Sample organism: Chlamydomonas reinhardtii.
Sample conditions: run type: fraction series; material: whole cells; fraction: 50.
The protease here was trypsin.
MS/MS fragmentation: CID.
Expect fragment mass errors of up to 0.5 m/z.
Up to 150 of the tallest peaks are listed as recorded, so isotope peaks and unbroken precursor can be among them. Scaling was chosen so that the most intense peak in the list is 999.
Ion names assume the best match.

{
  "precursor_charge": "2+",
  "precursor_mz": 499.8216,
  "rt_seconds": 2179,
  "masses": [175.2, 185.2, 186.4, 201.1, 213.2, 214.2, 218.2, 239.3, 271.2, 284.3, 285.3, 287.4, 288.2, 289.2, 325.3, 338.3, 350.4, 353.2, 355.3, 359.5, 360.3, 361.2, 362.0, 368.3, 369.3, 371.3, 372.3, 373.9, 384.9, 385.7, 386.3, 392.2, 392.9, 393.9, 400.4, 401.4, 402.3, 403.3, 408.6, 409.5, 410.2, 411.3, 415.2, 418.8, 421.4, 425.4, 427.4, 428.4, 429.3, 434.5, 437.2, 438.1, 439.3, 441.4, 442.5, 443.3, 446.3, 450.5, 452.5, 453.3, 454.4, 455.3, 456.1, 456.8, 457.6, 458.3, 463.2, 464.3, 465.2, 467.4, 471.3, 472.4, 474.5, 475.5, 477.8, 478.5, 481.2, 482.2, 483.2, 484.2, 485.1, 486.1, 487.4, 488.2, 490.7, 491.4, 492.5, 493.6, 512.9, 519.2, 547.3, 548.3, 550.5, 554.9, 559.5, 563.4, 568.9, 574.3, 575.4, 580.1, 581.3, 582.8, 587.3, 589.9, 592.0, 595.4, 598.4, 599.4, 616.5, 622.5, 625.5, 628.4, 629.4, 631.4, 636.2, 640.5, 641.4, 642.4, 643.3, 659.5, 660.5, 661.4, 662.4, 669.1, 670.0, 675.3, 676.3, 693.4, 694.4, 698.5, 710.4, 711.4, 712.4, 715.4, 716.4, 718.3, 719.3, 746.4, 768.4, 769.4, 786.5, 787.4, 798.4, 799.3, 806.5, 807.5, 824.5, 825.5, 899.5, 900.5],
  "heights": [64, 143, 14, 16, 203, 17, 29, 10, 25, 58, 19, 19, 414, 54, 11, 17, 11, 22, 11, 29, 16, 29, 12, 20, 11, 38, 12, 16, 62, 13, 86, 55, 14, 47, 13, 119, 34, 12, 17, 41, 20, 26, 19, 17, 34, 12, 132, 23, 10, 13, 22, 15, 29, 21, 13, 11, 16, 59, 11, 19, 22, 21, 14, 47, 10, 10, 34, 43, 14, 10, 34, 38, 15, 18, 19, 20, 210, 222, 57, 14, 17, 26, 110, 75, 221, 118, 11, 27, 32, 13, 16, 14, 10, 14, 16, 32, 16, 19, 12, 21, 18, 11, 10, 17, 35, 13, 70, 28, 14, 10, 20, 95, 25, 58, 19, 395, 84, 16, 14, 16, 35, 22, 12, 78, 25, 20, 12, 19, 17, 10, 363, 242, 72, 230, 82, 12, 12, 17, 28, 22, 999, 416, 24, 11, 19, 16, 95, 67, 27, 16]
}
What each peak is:
175.2: y1
185.2: a2
213.2: b2
284.3: b3
288.2: y2
353.2: b4-H2O
371.3: b4
372.3: b4+i
401.4: y3
402.3: y3+i
481.2: b5-H2O
482.2: b5-NH3
490.7: prec-H2O^2
598.4: b6
599.4: b6+i
628.4: y5
629.4: y5+i
715.4: y6
716.4: y6+i
768.4: y7-H2O
786.5: y7
787.4: y7+i
824.5: b8
899.5: y8
900.5: y8+i
Best candidate: VLASQVLIR (very high)
Molecular formula: C45H83N13O12
Calculated mass: 997.6284 Da
Intensity explained: 48%
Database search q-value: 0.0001
Protein's organism: Chlamydomonas reinhardtii
Order taken from the database: Q5-V6